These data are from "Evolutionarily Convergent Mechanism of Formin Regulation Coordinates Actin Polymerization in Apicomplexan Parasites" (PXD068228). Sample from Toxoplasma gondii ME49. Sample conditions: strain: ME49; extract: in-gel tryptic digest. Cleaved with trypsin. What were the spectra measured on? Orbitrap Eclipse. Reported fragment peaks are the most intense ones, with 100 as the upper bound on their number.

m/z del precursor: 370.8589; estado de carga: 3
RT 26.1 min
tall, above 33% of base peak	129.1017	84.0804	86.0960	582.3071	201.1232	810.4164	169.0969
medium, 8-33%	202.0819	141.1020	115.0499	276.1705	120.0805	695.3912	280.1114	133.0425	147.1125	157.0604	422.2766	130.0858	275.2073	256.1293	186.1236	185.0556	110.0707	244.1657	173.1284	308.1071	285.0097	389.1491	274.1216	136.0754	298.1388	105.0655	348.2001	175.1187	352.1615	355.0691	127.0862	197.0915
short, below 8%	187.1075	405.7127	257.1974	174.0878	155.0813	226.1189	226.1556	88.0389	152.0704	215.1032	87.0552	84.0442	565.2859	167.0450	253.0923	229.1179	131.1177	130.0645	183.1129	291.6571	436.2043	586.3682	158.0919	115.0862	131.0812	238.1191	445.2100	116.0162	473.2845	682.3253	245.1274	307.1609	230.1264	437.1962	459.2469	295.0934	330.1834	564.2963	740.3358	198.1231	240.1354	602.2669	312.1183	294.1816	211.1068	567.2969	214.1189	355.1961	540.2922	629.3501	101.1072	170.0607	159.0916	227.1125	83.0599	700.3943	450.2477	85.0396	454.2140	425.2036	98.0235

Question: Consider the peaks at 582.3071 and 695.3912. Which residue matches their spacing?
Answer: The step is 113.0841; leucine or isoleucine (L/I) has residue mass 113.0841 and matches it.

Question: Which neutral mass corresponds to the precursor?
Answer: A neutral mass of 1109.555 Da follows from (m/z − 1.00728) × 3.

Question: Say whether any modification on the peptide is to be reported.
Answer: Yes, the following: carbamidomethylation on C6.

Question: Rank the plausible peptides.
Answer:
1. SNVDLC[+57.0215]FKK | 99%

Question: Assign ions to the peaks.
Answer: 84.0804 imm K-NH3 | 86.0960 imm L/I | 87.0552 imm N | 88.0389 imm D | 101.1072 imm K | 120.0805 imm F | 129.1017 y1-H2O | 130.0858 y1-NH3 | 133.0425 imm C(cam) | 147.1125 y1 | 174.0878 a2 | 185.0556 b2-NH3 | 202.0819 b2 | 257.1974 y2-H2O | 275.2073 y2 | 291.6571 y4^2+ | 348.2001 y5^2+ | 389.1491 int(DLC[+57.0215]) | 405.7127 y6^2+ | 422.2766 y3 | 436.2043 int(C[+57.0215]FK) | 564.2963 y4-H2O | 565.2859 y4-NH3 | 582.3071 y4 | 695.3912 y5 | 810.4164 y6

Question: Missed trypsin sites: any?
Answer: n = 1; after K8.

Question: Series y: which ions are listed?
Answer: y1, y2, y3, y4, y5 and y6.